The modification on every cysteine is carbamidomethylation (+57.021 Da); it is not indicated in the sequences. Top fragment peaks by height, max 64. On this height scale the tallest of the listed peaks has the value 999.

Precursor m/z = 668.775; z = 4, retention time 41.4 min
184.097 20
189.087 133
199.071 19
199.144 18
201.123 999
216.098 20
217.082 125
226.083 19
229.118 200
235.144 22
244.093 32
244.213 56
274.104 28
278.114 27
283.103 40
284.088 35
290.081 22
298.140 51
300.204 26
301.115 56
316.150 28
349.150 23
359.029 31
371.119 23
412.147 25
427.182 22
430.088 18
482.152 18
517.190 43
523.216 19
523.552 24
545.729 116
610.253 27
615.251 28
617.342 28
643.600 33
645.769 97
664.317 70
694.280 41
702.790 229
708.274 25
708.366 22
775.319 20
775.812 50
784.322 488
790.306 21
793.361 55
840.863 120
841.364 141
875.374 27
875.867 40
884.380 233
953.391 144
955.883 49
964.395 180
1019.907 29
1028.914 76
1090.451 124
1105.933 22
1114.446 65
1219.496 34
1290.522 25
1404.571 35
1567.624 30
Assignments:
664.317,y5
793.361,y6 +E
953.391,y7 +C
1090.451,y8 +H
545.729,y8++
1219.496,y9 +E
610.253,y9++
1290.522,y10 +A
645.769,y10++
1404.571,y11 +N
702.790,y11++
1567.624,y12 +Y
784.322,y12++
523.216,y12+++
840.863,y13++ +I
884.380,y14++ +S
964.395,y15++ +C
1028.914,y16++ +E
1114.446,y18++ +GN
229.118,b2 +DL
316.150,b3 +S
694.280,y11-NH3++
775.319,y12-H2O++
775.812,y12-NH3++
875.374,y14-H2O++
875.867,y14-NH3++
955.883,y15-NH3++
1019.907,y16-H2O++
1105.933,y18-NH3++
298.140,b3-H2O
427.182,b4-H2O
201.123,a2
189.087,internal SE-CO
199.071,internal SE-H2O
216.098,internal NE-CO
217.082,internal SE
226.083,internal NE-H2O
244.093,internal NE
274.104,internal SEG
278.114,internal YN
283.103,internal EGN-H2O
290.081,internal EC
301.115,internal EGN
349.150,internal YNA
523.552,y12+++ M+1
841.364,y13++ M+1
Candidates: {"DLSEGNECSIYNAEHCESCNKR": 0.99}
Molecular formula: C104H162N34O43S3 | Theoretical neutral mass: 2671.0697 Da | Matched intensity: 90% | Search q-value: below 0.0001 | From protein: Gal/GalNAc lectin subunit Igl2 (EHI_065330, C4M6L0) | Species: Entamoeba histolytica | Residues whose order the peaks leave open: D1-L2, G5-N6, S18-R22

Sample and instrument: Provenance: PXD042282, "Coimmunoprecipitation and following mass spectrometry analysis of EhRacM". This one is from Entamoeba histolytica HM-1:IMSS. The sample: strain: HM-1:IMSS; material: trophozoites; genotype: HA-EhRacM overexpression; treatment: DSP crosslinking; medium: BIS medium; extract: anti-HA co-immunoprecipitation eluate. The protease used was trypsin. The spectra were recorded on Orbitrap Fusion Lumos.